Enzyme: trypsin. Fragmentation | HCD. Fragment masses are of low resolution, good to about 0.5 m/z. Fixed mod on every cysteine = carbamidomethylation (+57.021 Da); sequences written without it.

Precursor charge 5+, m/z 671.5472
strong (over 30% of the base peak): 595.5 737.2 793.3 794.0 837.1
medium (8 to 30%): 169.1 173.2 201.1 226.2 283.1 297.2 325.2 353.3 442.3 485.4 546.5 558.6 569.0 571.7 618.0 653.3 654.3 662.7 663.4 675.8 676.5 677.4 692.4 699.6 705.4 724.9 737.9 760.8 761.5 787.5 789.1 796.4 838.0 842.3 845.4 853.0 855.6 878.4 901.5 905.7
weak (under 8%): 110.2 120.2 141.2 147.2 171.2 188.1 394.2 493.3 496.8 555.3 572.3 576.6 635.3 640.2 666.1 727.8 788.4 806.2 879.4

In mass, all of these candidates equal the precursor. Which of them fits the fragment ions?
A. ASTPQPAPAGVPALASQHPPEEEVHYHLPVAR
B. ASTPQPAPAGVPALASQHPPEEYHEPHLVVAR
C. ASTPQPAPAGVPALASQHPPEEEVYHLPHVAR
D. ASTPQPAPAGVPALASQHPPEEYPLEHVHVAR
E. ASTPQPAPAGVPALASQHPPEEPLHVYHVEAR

Result: A, ASTPQPAPAGVPALASQHPPEEEVHYHLPVAR. Matched fragment ions of the b and y series: 22 for A, 17 for B, 19 for C, 18 for D and 16 for E.

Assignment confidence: 99%
Annotated peaks: 110.2 is H immonium, 141.2 is b2-H2O, 173.2 is y3 2+, 442.3 is y4, 485.4 is b5, 496.8 is y8 2+, 546.5 is y9 2+, 555.3 is y5, 635.3 is b7-H2O, 653.3 is b7, 692.4 is y6, 737.2 is y19 3+, 760.8 is y20 3+, 793.3 is y21 3+, 837.1 is y14 2+, 845.4 is y23 3+, 855.6 is y7, 878.4 is b10, 879.4 is b10 isotope, 905.7 is y15 2+